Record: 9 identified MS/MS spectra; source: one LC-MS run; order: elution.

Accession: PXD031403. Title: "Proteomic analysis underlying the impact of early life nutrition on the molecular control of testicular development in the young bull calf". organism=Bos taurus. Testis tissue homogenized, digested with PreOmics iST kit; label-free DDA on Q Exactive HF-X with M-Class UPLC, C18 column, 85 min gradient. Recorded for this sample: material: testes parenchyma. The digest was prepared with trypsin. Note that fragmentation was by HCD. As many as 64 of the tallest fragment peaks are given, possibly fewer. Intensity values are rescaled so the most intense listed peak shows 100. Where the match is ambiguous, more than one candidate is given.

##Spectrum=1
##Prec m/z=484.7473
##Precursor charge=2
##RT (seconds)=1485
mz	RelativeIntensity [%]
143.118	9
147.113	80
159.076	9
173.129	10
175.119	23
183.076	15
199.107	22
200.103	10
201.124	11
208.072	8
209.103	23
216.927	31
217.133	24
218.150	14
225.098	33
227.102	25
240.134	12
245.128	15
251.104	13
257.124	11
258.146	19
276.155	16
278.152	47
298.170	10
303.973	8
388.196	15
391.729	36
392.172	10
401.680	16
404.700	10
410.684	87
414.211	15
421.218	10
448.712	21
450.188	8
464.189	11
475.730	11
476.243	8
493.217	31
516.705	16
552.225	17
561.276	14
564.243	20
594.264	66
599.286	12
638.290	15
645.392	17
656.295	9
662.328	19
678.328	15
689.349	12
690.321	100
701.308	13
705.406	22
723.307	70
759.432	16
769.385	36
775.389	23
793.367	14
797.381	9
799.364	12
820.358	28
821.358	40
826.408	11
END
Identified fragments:
mz,ion
147.11,y1 +K
599.29,y5
769.39,y7 +GL
200.10,b2 +AQ
257.12,b3 +G
183.08,b2-NH3
Interpretation: AQGLYAAM(ox)K [high]
PTMs: oxidation on M8
Intensity explained: 12%
Source protein: Epiplakin 1 (EPPK1, A0A3Q1LMV9)
Precursor neutral mass: 967.480 Da
Order not fixed by the main ion series: A1-Q2, Y5-M8
Further peaks fit a co-eluting peptide: FPETTGC(cam)R (2+), giving y1 175.12, b2 245.13, y3 392.17, y4 493.22, y5 594.26, y6 723.31, y7 820.36

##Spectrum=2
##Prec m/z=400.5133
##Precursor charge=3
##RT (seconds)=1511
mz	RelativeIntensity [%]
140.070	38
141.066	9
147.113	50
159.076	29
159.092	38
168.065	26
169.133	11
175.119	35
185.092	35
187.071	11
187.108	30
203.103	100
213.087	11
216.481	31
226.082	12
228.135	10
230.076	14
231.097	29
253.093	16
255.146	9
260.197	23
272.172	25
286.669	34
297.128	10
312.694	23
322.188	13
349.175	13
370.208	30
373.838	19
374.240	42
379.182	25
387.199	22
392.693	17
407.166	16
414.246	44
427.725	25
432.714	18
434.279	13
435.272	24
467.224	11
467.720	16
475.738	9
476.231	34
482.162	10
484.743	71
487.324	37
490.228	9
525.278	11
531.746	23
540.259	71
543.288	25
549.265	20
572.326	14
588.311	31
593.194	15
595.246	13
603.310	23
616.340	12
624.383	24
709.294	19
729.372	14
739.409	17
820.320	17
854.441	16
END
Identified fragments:
mz,ion
175.12,y1 +R
272.17,y2 +P
414.25,y4 +AA
543.29,y5 +E
729.37,y6 +W
255.15,y2-NH3
525.28,y5-H2O
407.17,b4-CH4SO
379.18,precursor-CH4SO^3
159.09,imm(W)
Interpretation: M(ox)ADHWEAAPR [high]
PTMs: oxidation on M1
Intensity explained: 16%
Source protein: YLP motif-containing protein 1 (YLPM1, E1BGC5)
Precursor neutral mass: 1198.518 Da
Order not fixed by the main ion series: M1-H4

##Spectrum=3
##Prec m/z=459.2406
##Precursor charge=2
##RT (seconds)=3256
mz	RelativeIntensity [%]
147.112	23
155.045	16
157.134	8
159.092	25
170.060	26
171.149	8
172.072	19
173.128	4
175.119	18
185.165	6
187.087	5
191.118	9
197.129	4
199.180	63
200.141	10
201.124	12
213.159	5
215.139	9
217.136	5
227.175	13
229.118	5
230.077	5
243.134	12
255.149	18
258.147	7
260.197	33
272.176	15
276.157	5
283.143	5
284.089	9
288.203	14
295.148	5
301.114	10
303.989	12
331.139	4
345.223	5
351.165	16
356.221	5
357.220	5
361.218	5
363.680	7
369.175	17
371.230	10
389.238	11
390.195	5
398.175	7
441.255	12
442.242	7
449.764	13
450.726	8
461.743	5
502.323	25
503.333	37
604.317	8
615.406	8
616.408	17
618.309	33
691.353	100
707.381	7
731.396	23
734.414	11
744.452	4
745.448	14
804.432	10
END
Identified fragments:
mz,ion
147.11,y1 +K
276.16,y2 +E
390.20,y3 +N
618.31,y5 +DI
731.40,y6 +L
258.15,y2-H2O
272.18,a2
450.73,precursor-NH3^2
159.09,imm(W)
Interpretation: WLDINEK [very high]
PTMs: none
Intensity explained: 16%
Source protein: Nesprin-2 (SYNE2, F1MF78)
Precursor neutral mass: 916.467 Da
Order not fixed by the main ion series: D3-I4
Further peaks fit a co-eluting peptide: GNEILELK (2+), giving b2 172.07, y2 260.20, b3 301.11, y3 389.24, y4 502.32, y5 615.41, y6 744.45

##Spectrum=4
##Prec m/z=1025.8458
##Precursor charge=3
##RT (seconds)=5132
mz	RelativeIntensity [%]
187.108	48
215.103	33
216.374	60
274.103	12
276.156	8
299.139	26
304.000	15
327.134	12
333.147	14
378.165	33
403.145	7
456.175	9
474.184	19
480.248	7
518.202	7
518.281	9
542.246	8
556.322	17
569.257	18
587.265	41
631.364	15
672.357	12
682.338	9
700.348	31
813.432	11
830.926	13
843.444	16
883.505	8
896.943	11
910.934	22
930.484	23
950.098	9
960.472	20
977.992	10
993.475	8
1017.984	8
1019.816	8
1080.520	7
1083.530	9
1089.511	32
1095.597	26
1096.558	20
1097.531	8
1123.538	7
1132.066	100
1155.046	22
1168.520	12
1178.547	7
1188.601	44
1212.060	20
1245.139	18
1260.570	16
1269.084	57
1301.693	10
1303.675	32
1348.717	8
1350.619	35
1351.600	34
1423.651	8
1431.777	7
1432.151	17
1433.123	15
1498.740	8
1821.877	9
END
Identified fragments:
mz,ion
556.32,y5
883.51,y8 +EVV
1095.60,y10 +PD
1498.74,y13 +C(cam)KD
1083.53,y20^2
1132.07,y21^2 +P
1188.60,y22^2 +I
1245.14,y23^2 +I
1301.69,y24^2 +L
274.10,b3 +SGE
403.15,b4 +E
474.18,b5 +A
587.27,b6 +L
700.35,b7 +I
813.43,b8 +I
1123.54,y21-NH3^2
456.18,b5-H2O
569.26,b6-H2O
682.34,b7-H2O
672.36,a7
480.25,int PPDAV
Interpretation: SGEEALIIPPDAVAVDC(cam)KDPDEVVPVGQR [high]
PTMs: carbamidomethylation on C17
Intensity explained: 35%
Source protein: Integral membrane protein 2B (ITM2B, Q3T0P7)
Precursor neutral mass: 3074.516 Da
Order not fixed by the main ion series: S1-E3, P10-D16, C17-D19, P20-D21, E22-V24, P25-R29

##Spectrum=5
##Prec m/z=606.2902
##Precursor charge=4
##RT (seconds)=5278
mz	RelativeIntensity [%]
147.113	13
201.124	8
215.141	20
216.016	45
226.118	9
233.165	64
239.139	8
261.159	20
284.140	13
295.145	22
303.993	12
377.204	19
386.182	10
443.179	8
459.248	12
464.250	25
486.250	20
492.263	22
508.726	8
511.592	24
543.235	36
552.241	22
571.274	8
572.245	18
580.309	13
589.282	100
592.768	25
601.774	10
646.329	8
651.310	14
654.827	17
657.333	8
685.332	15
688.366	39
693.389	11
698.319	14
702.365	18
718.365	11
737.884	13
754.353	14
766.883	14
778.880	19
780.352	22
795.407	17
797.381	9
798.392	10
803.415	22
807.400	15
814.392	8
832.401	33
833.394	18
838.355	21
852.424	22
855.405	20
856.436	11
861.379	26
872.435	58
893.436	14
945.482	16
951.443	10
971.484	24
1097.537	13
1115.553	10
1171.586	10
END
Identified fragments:
mz,ion
147.11,y1 +K
464.25,y4 +PGY
698.32,y6 +SM(ox)
861.38,y7 +Y
508.73,b9^2
552.24,b10^2 +S
601.77,b11^2 +V
651.31,b12^2 +V
797.38,y7-CH4SO
543.24,b10-H2O^2
592.77,b11-H2O^2
Interpretation: HTHEGDPLESVVFIYSM(ox)PGYK [high]
PTMs: oxidation on M17
Intensity explained: 16%
Precursor neutral mass: 2421.132 Da
Order not fixed by the main ion series: H1-E9, F13-I14, S16-M17, P18-Y20

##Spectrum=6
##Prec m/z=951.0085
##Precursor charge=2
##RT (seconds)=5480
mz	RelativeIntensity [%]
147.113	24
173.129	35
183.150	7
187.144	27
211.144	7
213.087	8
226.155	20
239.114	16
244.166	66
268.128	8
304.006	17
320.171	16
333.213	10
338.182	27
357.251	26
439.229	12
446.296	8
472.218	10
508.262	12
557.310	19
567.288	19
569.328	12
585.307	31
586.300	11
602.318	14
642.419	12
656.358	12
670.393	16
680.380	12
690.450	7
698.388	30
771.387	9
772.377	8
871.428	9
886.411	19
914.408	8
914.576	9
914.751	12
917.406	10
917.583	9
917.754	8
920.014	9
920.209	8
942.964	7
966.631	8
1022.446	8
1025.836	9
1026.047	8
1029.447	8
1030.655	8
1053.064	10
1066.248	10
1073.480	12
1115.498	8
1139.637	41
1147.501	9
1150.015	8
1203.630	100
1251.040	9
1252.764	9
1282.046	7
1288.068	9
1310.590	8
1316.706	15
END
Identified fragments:
mz,ion
147.11,y1 +K
333.21,y3 +SV
446.30,y4 +I
642.42,y6 +PV
1203.63,y11
602.32,y11^2
1316.71,y12 +L
211.14,b2 +LP
585.31,b5 +TSW
698.39,b6 +L
1139.64,y11-CH4SO
567.29,b5-H2O
680.38,b6-H2O
183.15,a2
557.31,a5
670.39,a6
472.22,int PTSW
Interpretation: LPTSWLPEM(ox)TSPVISVK [high]
PTMs: oxidation on M9
Intensity explained: 38%
Source protein: Coxsackievirus and adenovirus receptor homolog (CXADR, Q8WMV3)
Precursor neutral mass: 1900.002 Da
Order not fixed by the main ion series: L1-P2, T3-W5, P7-S11, P12-V13, S15-V16

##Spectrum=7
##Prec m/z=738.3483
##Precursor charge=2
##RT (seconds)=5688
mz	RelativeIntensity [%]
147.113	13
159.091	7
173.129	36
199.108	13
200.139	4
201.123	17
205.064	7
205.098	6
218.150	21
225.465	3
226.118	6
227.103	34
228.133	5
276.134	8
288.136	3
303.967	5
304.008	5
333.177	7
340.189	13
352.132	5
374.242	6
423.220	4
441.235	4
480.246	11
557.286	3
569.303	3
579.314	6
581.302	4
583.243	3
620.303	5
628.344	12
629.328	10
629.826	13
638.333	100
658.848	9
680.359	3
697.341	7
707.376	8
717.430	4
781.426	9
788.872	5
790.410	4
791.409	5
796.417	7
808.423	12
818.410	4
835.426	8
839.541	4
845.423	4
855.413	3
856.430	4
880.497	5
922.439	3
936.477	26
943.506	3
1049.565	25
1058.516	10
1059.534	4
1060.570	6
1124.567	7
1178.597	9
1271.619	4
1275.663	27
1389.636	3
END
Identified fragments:
mz,ion
147.11,y1 +K
374.24,y3 +NL
781.43,y6 +FM(ox)I
880.50,y7 +V
1124.57,y9 +DE
205.06,b2 +M(ox)G
352.13,b3 +F
717.43,y6-CH4SO
1060.57,y9-CH4SO
288.14,b3-CH4SO
Interpretation: M(ox)GFDEVFM(ox)INLK [high]
PTMs: oxidation on M1 and oxidation on M8
Intensity explained: 11%
Source protein: Procollagen galactosyltransferase 1 (COLGALT1, A5PK45)
Precursor neutral mass: 1474.682 Da
Order not fixed by the main ion series: M1-G2, D4-E5, F7-I9, N10-L11

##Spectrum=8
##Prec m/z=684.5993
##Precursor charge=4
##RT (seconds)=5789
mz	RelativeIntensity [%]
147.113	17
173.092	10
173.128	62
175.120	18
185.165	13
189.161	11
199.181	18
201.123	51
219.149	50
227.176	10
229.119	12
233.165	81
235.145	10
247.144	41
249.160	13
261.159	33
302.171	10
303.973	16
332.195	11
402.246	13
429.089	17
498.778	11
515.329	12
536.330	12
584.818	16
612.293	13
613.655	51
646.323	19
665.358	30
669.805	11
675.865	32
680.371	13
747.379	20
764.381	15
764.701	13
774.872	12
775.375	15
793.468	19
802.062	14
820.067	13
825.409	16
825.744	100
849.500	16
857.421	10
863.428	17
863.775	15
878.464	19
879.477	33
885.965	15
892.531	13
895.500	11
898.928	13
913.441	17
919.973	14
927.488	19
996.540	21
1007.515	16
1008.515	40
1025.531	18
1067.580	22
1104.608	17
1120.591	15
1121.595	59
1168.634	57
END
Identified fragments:
mz,ion
147.11,y1 +K
612.29,y10^2
669.81,y11^2 +D
774.87,y13^2 +PL
764.38,y20^3
825.74,y22^3 +AL
863.43,y23^3 +L
261.16,b2 +FL
332.20,b3 +A
802.06,b21^3
863.78,b23^3 +NA
201.12,y2-NH3
233.17,a2
775.38,y13^2 M+1
Interpretation: FLALLREEGASPLDYDHELFSNAK [high]
PTMs: none
Intensity explained: 28%
Source protein: Vesicle-fusing ATPase (NSF, A0A3Q1MR04)
Precursor neutral mass: 2734.368 Da
Order not fixed by the main ion series: L5-S11, P12-L13, Y15-S21, N22-A23

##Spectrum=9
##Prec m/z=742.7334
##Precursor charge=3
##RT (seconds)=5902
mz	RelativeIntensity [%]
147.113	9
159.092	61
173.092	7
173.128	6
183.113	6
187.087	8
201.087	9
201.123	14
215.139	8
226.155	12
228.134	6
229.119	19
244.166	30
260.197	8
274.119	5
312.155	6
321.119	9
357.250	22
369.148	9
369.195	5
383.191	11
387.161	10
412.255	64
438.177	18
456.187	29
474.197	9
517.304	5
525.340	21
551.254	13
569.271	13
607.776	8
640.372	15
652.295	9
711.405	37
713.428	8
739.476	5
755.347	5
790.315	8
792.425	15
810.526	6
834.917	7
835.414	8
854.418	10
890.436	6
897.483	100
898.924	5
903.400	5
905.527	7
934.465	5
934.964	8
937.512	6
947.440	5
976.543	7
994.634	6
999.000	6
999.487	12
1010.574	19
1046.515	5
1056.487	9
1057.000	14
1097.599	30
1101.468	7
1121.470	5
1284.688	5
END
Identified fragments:
mz,ion
260.20,y2 +KL
357.25,y3 +P
739.48,y7
994.63,y10 +ALA
790.32,b7
903.40,b8 +I
652.30,b12^2
1101.47,b10-H2O
607.78,b11-H2O^2
Interpretation: RGTDEC(cam)AIESIALAATPIPKL [high]
PTMs: carbamidomethylation on C6
Intensity explained: 9%
Precursor neutral mass: 2225.178 Da
Order not fixed by the main ion series: R1-A7, E9-I11, L13-A14, A15-I18, K20-L21